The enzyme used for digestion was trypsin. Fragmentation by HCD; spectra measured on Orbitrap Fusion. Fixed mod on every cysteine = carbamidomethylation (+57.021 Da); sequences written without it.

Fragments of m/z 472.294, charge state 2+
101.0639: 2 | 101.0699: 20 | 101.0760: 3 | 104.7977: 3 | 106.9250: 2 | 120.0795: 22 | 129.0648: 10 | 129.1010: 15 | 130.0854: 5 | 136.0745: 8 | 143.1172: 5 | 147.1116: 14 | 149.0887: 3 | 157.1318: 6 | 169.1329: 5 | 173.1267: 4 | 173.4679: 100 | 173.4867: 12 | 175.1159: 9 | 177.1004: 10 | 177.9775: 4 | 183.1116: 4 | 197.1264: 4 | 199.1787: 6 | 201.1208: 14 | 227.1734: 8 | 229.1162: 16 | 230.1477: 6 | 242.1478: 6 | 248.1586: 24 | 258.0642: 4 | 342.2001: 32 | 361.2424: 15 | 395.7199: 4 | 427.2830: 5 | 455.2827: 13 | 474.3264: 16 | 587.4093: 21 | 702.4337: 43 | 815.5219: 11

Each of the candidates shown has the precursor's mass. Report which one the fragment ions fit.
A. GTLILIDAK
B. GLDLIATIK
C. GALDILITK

The answer is GALDILITK, option C.

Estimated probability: 99%
Fragment ions:
147.1116 y1 +K
248.1586 y2 +T
361.2424 y3 +I
474.3264 y4 +L
587.4093 y5 +I
702.4337 y6 +D
815.5219 y7 +L
129.0648 b2 +GA
242.1478 b3 +L
129.1010 y1-H2O
130.0854 y1-NH3
230.1477 y2-H2O
101.0699 a2
342.2001 int. LDI
455.2827 int. LDIL